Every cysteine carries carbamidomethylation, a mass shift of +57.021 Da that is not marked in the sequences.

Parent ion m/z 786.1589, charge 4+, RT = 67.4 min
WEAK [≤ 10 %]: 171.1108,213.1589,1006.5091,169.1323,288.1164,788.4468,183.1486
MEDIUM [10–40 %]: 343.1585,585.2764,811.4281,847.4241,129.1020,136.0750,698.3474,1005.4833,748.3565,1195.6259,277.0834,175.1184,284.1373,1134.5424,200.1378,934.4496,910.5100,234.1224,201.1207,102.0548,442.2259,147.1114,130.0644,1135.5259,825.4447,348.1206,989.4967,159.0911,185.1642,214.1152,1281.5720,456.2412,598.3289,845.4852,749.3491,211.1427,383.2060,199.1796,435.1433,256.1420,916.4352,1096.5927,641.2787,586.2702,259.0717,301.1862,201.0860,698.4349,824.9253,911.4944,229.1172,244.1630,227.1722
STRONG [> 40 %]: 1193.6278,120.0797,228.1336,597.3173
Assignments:
y1	175.1184
y5	585.2764
y6	698.3474
y7	811.4281
y8	910.5100
y9	1096.5927
y10	1193.6278
y10^2	597.3173
y14^2	824.9253
b8	748.3565
b9	847.4241
b10	934.4496
b11	1005.4833
b12	1134.5424
b13	1281.5720
b13^2	641.2787
y5-18^2	284.1373
b10-18	916.4352
internal LG	171.1108
internal IP-28	183.1486
internal LV-28	185.1642
internal IL-28	199.1796
internal NL-28	200.1378
internal AE	201.0860
internal EV-28	201.1207
internal IP	211.1427
internal LV	213.1589
internal VN	214.1152
internal IL	227.1722
internal NL	228.1336
internal EV	229.1172
internal EM(ox)-18	259.0717
internal EM(ox)	277.0834
internal TGE	288.1164
internal NLD	343.1585
internal AEM(ox)	348.1206
internal PWV	383.2060
internal VNLD	442.2259
internal NLDI	456.2412
immonium E	102.0548
immonium F	120.0797
immonium W	159.0911
First choice: KGGAFTGEVSAEM(ox)LVNLDIPWVILGHSER, probability 0.90
Mods: oxidation on M13 | Chemical formula: C140H221N37O43S | Theoretical neutral mass: 3140.5965 Da | Mass error: +3.2 ppm | Explained intensity: 74% | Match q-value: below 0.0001 | Measured neutral mass: 3140.606 Da | Order not fixed by the main ion series: K1-E8, L14-V15, N16-I19, G25-E28

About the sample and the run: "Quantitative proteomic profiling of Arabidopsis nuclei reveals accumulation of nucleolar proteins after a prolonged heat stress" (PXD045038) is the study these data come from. The sample under study is from Arabidopsis thaliana. Conditions of this sample: strain: Col-0; material: seedling nuclei; time: 15-day-old seedlings; medium: MS medium with 1% sucrose; extract: nuclear protein extract. Proteins were subjected to digestion with trypsin. Spectra from Q Exactive Plus.